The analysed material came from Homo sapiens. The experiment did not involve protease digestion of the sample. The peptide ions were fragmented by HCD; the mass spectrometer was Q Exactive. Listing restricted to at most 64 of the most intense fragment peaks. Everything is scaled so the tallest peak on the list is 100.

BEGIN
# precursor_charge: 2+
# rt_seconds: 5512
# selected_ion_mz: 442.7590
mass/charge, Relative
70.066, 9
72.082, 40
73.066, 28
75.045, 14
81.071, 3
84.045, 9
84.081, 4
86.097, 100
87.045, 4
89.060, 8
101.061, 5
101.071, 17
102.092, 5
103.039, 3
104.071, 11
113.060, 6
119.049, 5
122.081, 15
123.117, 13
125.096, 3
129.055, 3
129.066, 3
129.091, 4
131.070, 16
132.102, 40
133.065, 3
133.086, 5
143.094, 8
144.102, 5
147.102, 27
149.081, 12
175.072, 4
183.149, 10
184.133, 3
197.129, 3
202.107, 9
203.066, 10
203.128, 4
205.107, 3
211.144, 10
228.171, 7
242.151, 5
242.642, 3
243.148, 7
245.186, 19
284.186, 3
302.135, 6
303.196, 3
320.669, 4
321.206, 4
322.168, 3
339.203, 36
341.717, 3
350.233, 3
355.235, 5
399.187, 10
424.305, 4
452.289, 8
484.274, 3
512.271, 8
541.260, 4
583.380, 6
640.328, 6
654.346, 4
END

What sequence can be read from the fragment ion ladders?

Precursor m/z 442.7590, charge 2+, neutral mass 883.503 Da.

The y series is read from the C-terminus and starts from water plus a proton (19.018):
y1 132.102: +113.084 = L/I
y2 245.186: +113.084 = L/I
y? 583.380: +338.194 = an open gap
Remaining mass between the last y ion and MH+: 301.13 = an open gap

Beginning at a proton (1.007), read the b ions from the N-terminus:
b2 203.066: +202.059 = a gap consistent with A + M, or C + V, or D + S
b3 302.135: +99.069 = V
b4 399.187: +97.052 = P
b5 512.271: +113.084 = L/I
b6 640.328: +128.057 = Q
Last b ion to whole peptide (MH+, less water): 226.17 = tentatively L/I + L/I

Result: <202.059>VPLQLL, incomplete where a mass is shown. L stands for leucine or isoleucine, which have the same mass.

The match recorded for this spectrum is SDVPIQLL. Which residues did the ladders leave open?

SD weighs 202.059, for the gap of 202.059.
Total: 883.501 Da calculated, 883.503 Da from the precursor.

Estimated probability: 99%
Fragment ions: 86.097 is imm. L/I; 132.102 is y1; 72.082 is imm. V; 339.203 is int PIQ; 245.186 is y2; 101.071 is imm. Q; 183.149 is int PI-CO; 203.066 is b2; 399.187 is b4; 211.144 is int PI; 70.066 is imm. P; 84.045 is imm. Q-NH3; 452.289 is int PIQL; 512.271 is b5; 302.135 is b3; 583.380 is y5; 640.328 is b6; 242.151 is int IQ; 355.235 is y3-H2O; 175.072 is a2; 484.274 is a5; 197.129 is int VP